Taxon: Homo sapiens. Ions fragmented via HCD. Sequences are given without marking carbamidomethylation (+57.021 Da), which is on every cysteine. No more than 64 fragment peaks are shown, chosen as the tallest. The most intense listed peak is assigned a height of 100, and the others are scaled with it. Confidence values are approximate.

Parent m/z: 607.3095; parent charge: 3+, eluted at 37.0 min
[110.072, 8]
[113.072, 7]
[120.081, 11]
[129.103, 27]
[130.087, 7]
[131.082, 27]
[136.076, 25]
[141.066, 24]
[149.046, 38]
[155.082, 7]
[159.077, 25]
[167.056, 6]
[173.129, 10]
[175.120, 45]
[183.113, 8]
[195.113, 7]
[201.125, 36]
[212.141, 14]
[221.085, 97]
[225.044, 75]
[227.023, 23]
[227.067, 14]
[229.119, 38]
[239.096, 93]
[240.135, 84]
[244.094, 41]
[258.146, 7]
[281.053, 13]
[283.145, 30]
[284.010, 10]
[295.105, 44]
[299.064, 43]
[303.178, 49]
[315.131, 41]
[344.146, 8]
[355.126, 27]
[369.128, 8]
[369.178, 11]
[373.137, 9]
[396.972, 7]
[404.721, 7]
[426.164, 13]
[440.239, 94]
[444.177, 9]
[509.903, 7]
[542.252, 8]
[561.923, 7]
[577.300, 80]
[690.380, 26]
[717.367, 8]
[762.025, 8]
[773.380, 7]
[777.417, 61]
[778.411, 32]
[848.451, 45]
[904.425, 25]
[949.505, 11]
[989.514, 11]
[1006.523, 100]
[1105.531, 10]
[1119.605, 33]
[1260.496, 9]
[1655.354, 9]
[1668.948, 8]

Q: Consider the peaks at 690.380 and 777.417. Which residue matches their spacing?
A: Measured gap 87.037 versus residue mass 87.032: a match to serine (S).

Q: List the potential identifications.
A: GTVEDQALGTASLHHQR, probability 99%

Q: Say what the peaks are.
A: 110.07 -> Imm-H | 131.08 -> a2 | 141.07 -> b2-H2O | 159.08 -> b2 | 173.13 -> internal TV-CO | 175.12 -> y1 | 183.11 -> internal TV-H2O | 201.13 -> internal TV | 229.12 -> internal VE | 240.14 -> b3-H2O | 244.09 -> internal DQ | 258.15 -> b3 | 303.18 -> y2 | 315.13 -> internal DQA | 344.15 -> internal VED | 355.13 -> internal EDQ-H2O | 369.18 -> b4-H2O | 373.14 -> internal EDQ | 440.24 -> y3 | 444.18 -> internal EDQA | 577.30 -> y4 | 690.38 -> y5 | 717.37 -> y13++ | 773.38 -> y14-NH3++ | 777.42 -> y6 | 848.45 -> y7 | 949.51 -> y8 | 1006.52 -> y9 | 1119.61 -> y10

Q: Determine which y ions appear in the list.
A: y1, y2, y3, y4, y5, y6, y7, y8, y9, y10 and y13.

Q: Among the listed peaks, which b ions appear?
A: b2 and b3.

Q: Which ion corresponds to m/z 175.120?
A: The ion y1 gives the peak at m/z 175.120; it corresponds to the last residue (R), charge 1+.

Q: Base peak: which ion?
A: It is y9 at m/z 1006.523: the last 9 residues (GTASLHHQR), charge 1+.